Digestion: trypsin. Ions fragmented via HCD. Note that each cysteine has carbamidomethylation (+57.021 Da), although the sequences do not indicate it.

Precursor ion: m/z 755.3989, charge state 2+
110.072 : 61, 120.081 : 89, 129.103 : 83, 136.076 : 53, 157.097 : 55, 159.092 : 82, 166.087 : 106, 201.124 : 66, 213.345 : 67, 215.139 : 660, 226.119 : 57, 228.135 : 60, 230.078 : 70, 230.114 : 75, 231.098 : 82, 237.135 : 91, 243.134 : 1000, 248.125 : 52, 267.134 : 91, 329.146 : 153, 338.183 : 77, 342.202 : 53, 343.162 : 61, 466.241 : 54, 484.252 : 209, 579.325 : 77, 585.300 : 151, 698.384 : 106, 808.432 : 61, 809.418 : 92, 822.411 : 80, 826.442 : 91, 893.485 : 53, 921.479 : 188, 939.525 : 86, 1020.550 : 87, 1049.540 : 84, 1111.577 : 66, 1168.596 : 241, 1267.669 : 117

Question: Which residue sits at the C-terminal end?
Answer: Threonine (T)

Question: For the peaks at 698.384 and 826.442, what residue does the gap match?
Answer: The observed gap, 128.058, agrees with the residue mass of glutamine (Q), 128.059.

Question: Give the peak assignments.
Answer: 248.125 (y2) | 484.252 (y4) | 585.300 (y5) | 698.384 (y6) | 826.442 (y7) | 939.525 (y8) | 1111.577 (y10) | 1168.596 (y11) | 1267.669 (y12) | 243.134 (b2) | 342.202 (b3) | 230.114 (y2-H2O) | 231.098 (y2-NH3) | 466.241 (y4-H2O) | 808.432 (y7-H2O) | 809.418 (y7-NH3) | 215.139 (a2) | 129.103 (int(VG-CO)) | 157.097 (int(VG)) | 228.135 (int(VQ)) | 230.078 (int(GGD)) | 237.135 (int(HV)) | 329.146 (int(VGGD)) | 338.183 (int(THV)) | 343.162 (int(EVGG)) | 110.072 (H immonium)

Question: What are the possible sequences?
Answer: LEVGGDIQLTHVQT - confident, 99%

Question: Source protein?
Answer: Galectin-9B (LGALS9B, Q3B8N2, Homo sapiens), residues 343 to 356; number of other genes with the same peptide: 2.

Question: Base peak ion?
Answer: The ion b2 accounts for m/z 243.134: the first 2 residues (LE), charge 1+.

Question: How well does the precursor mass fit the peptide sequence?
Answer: The calculated value is m/z 755.3990, and the resulting error is -0.1 ppm.

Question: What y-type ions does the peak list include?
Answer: y2, y4, y5, y6, y7, y8, y10, y11 and y12.